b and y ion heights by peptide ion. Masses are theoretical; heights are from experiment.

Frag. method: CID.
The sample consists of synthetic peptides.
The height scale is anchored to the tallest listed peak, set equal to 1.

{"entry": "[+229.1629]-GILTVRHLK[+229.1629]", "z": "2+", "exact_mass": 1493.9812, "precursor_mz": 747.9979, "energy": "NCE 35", "x": [287.192, 376.276, 391.764, 400.276, 435.292, 489.360, 491.822, 503.822, 513.360, 548.364, 560.364, 604.906, 614.407, 626.419, 713.476, 782.520, 869.577, 881.588, 982.636, 1006.636, 1095.720, 1119.720, 1208.804], "h": [0.11, 1.00, 0.02, 0.25, 0.05, 0.32, 0.02, 0.23, 0.23, 0.09, 0.27, 0.11, 0.18, 0.45, 0.25, 0.14, 0.30, 0.16, 0.23, 0.16, 0.27, 0.45, 0.07], "annotation": ["b1", "y1", "y4^2", "b2", "b6^2", "y2", "y6^2", "b7^2", "b3", "y7^2", "b8^2", "y8^2", "b4", "y3", "b5", "y4", "b6", "y5", "y6", "b7", "y7", "b8", "y8"]}

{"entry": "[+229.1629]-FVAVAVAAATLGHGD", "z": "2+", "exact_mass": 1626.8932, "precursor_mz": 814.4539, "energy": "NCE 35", "x": [328.125, 377.239, 385.147, 456.233, 476.307, 491.751, 498.231, 541.285, 547.344, 576.804, 599.278, 626.338, 646.413, 670.315, 717.450, 719.424, 741.353, 747.935, 816.518, 887.555, 911.458, 958.592, 982.495, 1029.629, 1081.564, 1130.677, 1152.601, 1243.761, 1251.669, 1300.783], "h": [0.05, 0.04, 0.04, 0.03, 0.03, 0.02, 0.04, 0.03, 0.08, 0.09, 0.11, 0.26, 0.11, 0.07, 0.19, 0.25, 0.11, 1.00, 0.02, 0.11, 0.02, 0.10, 0.04, 0.07, 0.02, 0.05, 0.06, 0.02, 0.02, 0.08], "annotation": ["y3", "b1", "y4", "y10^2", "b2", "y11^2", "y5", "y12^2", "b3", "y13^2", "y6", "y14^2", "b4", "y7", "b5", "b13^2", "y8", "b14^2", "b6", "b7", "y10", "b8", "y11", "b9", "y12", "b10", "y13", "b11", "y14", "b12"]}

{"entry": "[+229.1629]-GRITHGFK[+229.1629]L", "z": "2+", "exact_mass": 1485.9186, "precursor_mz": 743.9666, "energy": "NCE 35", "x": [329.216, 397.745, 426.256, 443.293, 489.360, 499.790, 522.824, 556.377, 600.874, 636.428, 657.424, 678.419, 693.450, 794.483, 830.509, 851.505, 931.556, 998.573, 1044.640, 1200.741], "h": [0.01, 0.01, 0.03, 0.13, 0.16, 0.09, 0.02, 0.03, 0.05, 0.11, 0.19, 1.00, 0.32, 0.11, 0.18, 0.05, 0.15, 0.12, 0.18, 0.02], "annotation": ["b4^2", "b5^2", "b6^2", "b2", "y2", "b7^2", "y7^2", "b3", "y8^2", "y3", "b4", "b8^2", "y4", "b5", "y5", "b6", "y6", "b7", "y7", "y8"]}

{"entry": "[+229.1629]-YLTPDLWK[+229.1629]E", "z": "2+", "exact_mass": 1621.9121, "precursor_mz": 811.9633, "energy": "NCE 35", "x": [393.234, 505.318, 506.318, 607.365, 615.850, 738.437, 804.482, 1016.561, 1117.609, 1118.608, 1230.693], "h": [0.51, 0.03, 0.56, 0.03, 0.02, 0.12, 0.01, 0.02, 1.00, 0.42, 0.24], "annotation": ["b1", "y2", "b2", "b3", "y8^2", "b8^2", "y4", "y6", "y7", "b7", "y8"]}

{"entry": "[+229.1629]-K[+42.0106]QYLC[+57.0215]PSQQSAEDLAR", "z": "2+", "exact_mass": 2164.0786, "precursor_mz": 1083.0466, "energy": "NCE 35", "x": [359.240, 400.276, 474.267, 528.334, 601.294, 603.310, 674.347, 691.398, 702.861, 761.379, 804.482, 889.437, 903.930, 964.512, 1017.496, 1061.565, 1104.528, 1148.597, 1201.581, 1276.656, 1361.611, 1404.714, 1474.695, 1491.746, 1562.783, 1637.759, 1691.826, 1765.817, 1806.853, 1919.937, 1990.974], "h": [0.19, 0.22, 0.09, 0.32, 0.01, 0.03, 0.05, 0.45, 0.01, 0.11, 0.51, 0.06, 0.01, 0.69, 0.06, 0.03, 0.07, 0.06, 1.00, 0.10, 0.53, 0.11, 0.27, 0.04, 0.03, 0.23, 0.07, 0.13, 0.22, 0.03, 0.08], "annotation": ["y3", "b1", "y4", "b2", "y11^2", "y5", "y6", "b3", "b9^2", "y7", "b4", "y8", "b13^2", "b5", "y9", "b6", "y10", "b7", "y11", "b8", "y12", "b9", "y13", "b10", "b11", "y14", "b12", "y15", "b13", "b14", "b15"]}

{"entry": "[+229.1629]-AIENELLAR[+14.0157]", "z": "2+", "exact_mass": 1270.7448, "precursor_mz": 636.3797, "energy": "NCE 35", "x": [189.135, 243.674, 260.172, 301.207, 373.256, 414.291, 486.340, 543.334, 615.382, 657.377, 729.425, 786.419, 858.468, 899.504, 971.552, 1012.588, 1083.625], "h": [0.13, 0.02, 0.04, 0.33, 0.03, 0.24, 0.51, 0.40, 0.09, 0.19, 0.46, 1.00, 0.44, 0.68, 0.62, 0.73, 0.71], "annotation": ["y1", "y4^2", "y2", "b1", "y3", "b2", "y4", "b3", "y5", "b4", "y6", "b5", "y7", "b6", "y8", "b7", "b8"]}

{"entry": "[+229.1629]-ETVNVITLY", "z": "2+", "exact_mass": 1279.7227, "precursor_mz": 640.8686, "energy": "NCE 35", "x": [295.165, 396.213, 509.297, 559.329, 772.440, 885.524, 986.572], "h": [0.40, 0.40, 0.20, 0.20, 0.60, 1.00, 0.60], "annotation": ["y2", "y3", "y4", "b3", "b5", "b6", "b7"]}

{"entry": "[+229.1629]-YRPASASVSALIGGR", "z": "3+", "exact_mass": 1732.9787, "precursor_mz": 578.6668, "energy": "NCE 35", "x": [175.119, 232.140, 258.169, 275.171, 289.162, 323.697, 359.216, 386.737, 393.234, 402.246, 430.253, 438.250, 465.772, 481.766, 509.288, 515.330, 531.301, 544.807, 549.335, 586.367, 593.333, 610.335, 646.387, 666.877, 671.383, 673.399, 723.419, 751.930, 772.468, 780.441, 804.457, 859.500, 875.494, 930.537, 962.526, 1017.569, 1061.594, 1185.659, 1219.663, 1332.747], "h": [0.04, 0.01, 0.01, 0.07, 0.12, 0.05, 0.04, 0.03, 0.06, 0.37, 0.02, 0.07, 0.05, 0.34, 0.05, 0.34, 0.42, 0.08, 0.18, 0.19, 0.04, 0.74, 0.06, 1.00, 0.05, 0.72, 0.34, 0.20, 0.14, 0.27, 0.06, 0.17, 0.02, 0.07, 0.07, 0.04, 0.03, 0.06, 0.04, 0.03], "annotation": ["y1", "y2", "y5^2", "b2^2", "y3", "b3^2", "b4^2", "y8^2", "b1", "y4", "y9^2", "b6^2", "y10^2", "b7^2", "y11^2", "y5", "b8^2", "y12^2", "b2", "y6", "y13^2", "b10^2", "b3", "b11^2", "y14^2", "y7", "b12^2", "b13^2", "y8", "b14^2", "b5", "y9", "b6", "y10", "b7", "y11", "b8", "y13", "b10", "b11"]}

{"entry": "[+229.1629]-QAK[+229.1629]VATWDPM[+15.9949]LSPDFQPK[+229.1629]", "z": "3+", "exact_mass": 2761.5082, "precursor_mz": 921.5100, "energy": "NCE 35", "x": [358.229, 376.276, 393.766, 429.266, 443.300, 473.328, 478.818, 480.771, 524.287, 529.342, 601.387, 622.382, 679.895, 702.873, 728.422, 748.456, 760.387, 786.524, 801.939, 853.427, 858.481, 863.482, 885.592, 901.997, 903.950, 950.524, 956.629, 960.535, 1008.037, 1047.567, 1057.677, 1081.571, 1145.601, 1160.651, 1194.127, 1203.151, 1243.756, 1358.783, 1404.740, 1519.766, 1802.988], "h": [0.02, 0.05, 0.02, 0.02, 0.02, 0.20, 0.05, 0.03, 0.01, 0.05, 0.04, 0.08, 1.00, 0.08, 0.02, 0.12, 0.02, 0.02, 0.11, 0.02, 0.23, 0.03, 0.14, 0.21, 0.16, 0.01, 0.03, 0.38, 0.12, 0.14, 0.03, 0.04, 0.15, 0.03, 0.01, 0.01, 0.04, 0.21, 0.30, 0.01, 0.01], "annotation": ["b1", "y1", "b3^2", "b2", "b4^2", "y2", "b5^2", "y6^2", "y7^2", "b6^2", "y3", "b7^2", "b8^2", "y10^2", "b9^2", "y4", "y11^2", "b3", "b10^2", "y12^2", "b11^2", "y5", "b4", "b12^2", "y13^2", "b13^2", "b5", "y6", "b14^2", "y7", "b6", "b15^2", "b16^2", "y8", "b17^2", "y17^2", "b7", "b8", "y10", "y11", "b12"]}

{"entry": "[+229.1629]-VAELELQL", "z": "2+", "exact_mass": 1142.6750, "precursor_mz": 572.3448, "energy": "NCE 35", "x": [260.160, 329.239, 373.245, 400.276, 502.287, 529.318, 615.371, 642.402, 771.445, 815.451, 884.529, 1012.588], "h": [0.12, 0.04, 0.09, 0.02, 0.04, 0.12, 0.02, 0.12, 1.00, 0.05, 0.45, 0.05], "annotation": ["y2", "b1", "y3", "b2", "y4", "b3", "y5", "b4", "b5", "y7", "b6", "b7"]}

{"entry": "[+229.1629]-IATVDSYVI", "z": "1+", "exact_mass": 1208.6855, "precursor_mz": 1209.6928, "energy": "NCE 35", "x": [343.254, 414.291, 515.339, 596.293, 614.407, 729.434, 816.466, 979.530, 1078.598], "h": [0.02, 0.05, 0.08, 0.05, 0.09, 0.60, 0.22, 0.58, 1.00], "annotation": ["b1", "b2", "b3", "y5", "b4", "b5", "b6", "b7", "b8"]}